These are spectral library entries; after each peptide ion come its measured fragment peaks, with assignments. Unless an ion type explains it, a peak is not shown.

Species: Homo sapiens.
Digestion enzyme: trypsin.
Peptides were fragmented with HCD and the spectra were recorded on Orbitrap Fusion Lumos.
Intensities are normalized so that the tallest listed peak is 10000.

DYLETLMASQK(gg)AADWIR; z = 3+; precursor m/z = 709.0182
(159.090, 448) [W immonium]
(175.118, 1483) [y1]
(187.143, 608) [int TL-CO]
(215.139, 1285) [int TL]
(243.133, 1333) [int LE]
(245.131, 419) [int LM]
(251.102, 10000) [a2]
(279.097, 4705) [b2]
(326.171, 873) [int LET-H2O]
(344.182, 940) [int LET]
(346.180, 429) [int TLM]
(392.183, 932) [b3]
(474.284, 1609) [y3]
(487.266, 582) [y7²⁺]
(589.312, 1592) [y4]
(594.809, 1120) [y9²⁺]
(604.265, 606) [b5-H2O]
(630.335, 1054) [y10²⁺]
(660.345, 2644) [y5]
(695.852, 1726) [y11²⁺]
(731.386, 3677) [y6]
(752.393, 854) [y12²⁺]
(802.912, 948) [y13²⁺]
(803.416, 1469) [y13²⁺ isotope]
(858.443, 517) [y14-H2O²⁺]
(867.438, 724) [y14²⁺]
(973.520, 2169) [y7]
(1101.588, 1089) [y8]
(1171.580, 407) [y9-NH3]
(1188.613, 4424) [y9]
(1242.611, 572) [y10-NH3]
(1259.645, 3259) [y10]
(1390.687, 1782) [y11]
(1503.787, 562) [y12]
Confidence: almost certain

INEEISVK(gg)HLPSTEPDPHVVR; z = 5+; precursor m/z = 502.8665
(175.118, 476) [y1]
(185.091, 430) [int PS]
(211.107, 284) [b2-NH3]
(213.086, 2118) [int PD]
(216.098, 449) [int NE-CO]
(226.082, 321) [int NE-H2O]
(228.133, 725) [b2]
(231.097, 359) [int TE]
(235.118, 1035) [int PH]
(244.092, 851) [int NE]
(255.660, 2615) [y4²⁺]
(259.091, 359) [int EE]
(274.187, 461) [y2]
(304.187, 10000) [y5²⁺]
(373.135, 876) [int NEE]
(373.255, 1807) [y3]
(410.228, 1125) [y7²⁺]
(411.875, 397) [y11³⁺]
(415.179, 576) [int PSTE]
(465.747, 405) [y8-H2O²⁺]
(486.220, 618) [b4]
(493.292, 346) [y4-NH3]
(510.315, 1346) [y4]
(607.367, 2311) [y5]
(617.315, 1151) [y11²⁺]
(627.261, 560) [int PSTEPD]
(638.008, 439) [y16³⁺]
(722.396, 297) [y6]
(819.447, 1940) [y7]
(948.491, 340) [y8]
(1049.536, 374) [y9]
(1119.549, 393) [y10-NH3]
(1233.619, 420) [y11]
Confidence: almost certain

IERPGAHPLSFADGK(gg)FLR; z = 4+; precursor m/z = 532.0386
(175.118, 2241) [y1]
(215.139, 2223) [a2]
(288.203, 1988) [y2]
(339.206, 1647) [y4²⁺]
(381.208, 2241) [b7²⁺]
(435.272, 10000) [y3]
(520.781, 2171) [b10-H2O²⁺]
(527.791, 1471) [precursor-NH3⁴⁺]
(529.787, 1902) [b10²⁺]
(603.325, 1793) [b11²⁺]
(624.343, 2335) [b6]
(696.354, 2665) [b13²⁺]
(724.875, 1712) [b14²⁺]
(761.410, 6149) [b7]
(849.464, 2327) [y6]
Confidence: almost certain

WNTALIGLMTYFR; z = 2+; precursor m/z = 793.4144
(159.091, 3005) [W immonium]
(586.300, 3408) [b5]
(887.442, 8970) [y7]
(1000.533, 10000) [b9]
(1113.597, 3425) [y9]
(1184.648, 4888) [y10]
(1285.706, 5366) [y11]
Confidence: almost certain